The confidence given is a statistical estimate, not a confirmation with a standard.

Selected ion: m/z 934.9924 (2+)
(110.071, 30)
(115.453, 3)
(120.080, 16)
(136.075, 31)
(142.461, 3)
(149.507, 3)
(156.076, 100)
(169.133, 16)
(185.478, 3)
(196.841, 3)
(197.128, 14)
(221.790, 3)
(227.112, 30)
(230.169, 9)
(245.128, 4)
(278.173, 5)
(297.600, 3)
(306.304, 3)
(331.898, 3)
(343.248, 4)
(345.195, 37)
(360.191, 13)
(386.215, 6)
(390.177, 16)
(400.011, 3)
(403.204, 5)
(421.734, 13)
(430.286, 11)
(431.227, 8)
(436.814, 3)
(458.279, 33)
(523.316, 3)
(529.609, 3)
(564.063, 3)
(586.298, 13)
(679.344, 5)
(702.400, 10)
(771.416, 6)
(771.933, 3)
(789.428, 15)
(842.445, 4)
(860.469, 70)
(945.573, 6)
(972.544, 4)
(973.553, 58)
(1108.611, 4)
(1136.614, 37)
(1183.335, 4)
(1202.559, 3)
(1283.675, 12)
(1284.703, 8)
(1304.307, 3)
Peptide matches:
1) [TMT6plex]-DIPFSAIYFPVYAH (0.99)
Elemental formula: C90[13C]4H130N17[15N]O22; Monoisotopic mass: 1867.9712 Da; Error: -0.5 ppm; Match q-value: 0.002; Precursor neutral mass: 1867.970 Da; Order taken from the database: P3-F4, P10-V11
Marked peaks:
156.076	y1
860.469	b6
973.553	b7
1136.614	b8
345.195	b1
458.279	b2
136.075	imm Y
110.071	imm H
227.112	y2
169.133	int PV-28
120.080	imm F
390.177	y3
789.428	b5
197.128	int PV
586.298	y5
360.191	int PVY
1283.675	b9
430.286	a2
702.400	b4
230.169	intact tag
431.227	int PVYA
771.416	b5-18
679.344	int PFSAIY
245.128	int PF

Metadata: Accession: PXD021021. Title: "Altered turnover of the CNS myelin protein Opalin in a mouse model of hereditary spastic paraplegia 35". Sample species: Mus musculus. Proteins were digested with trypsin. Tandem mass spectra were obtained on LTQ Orbitrap Velos. Peaks come from MaxQuant's processed lists, in which most multiply charged fragments are given as 1+.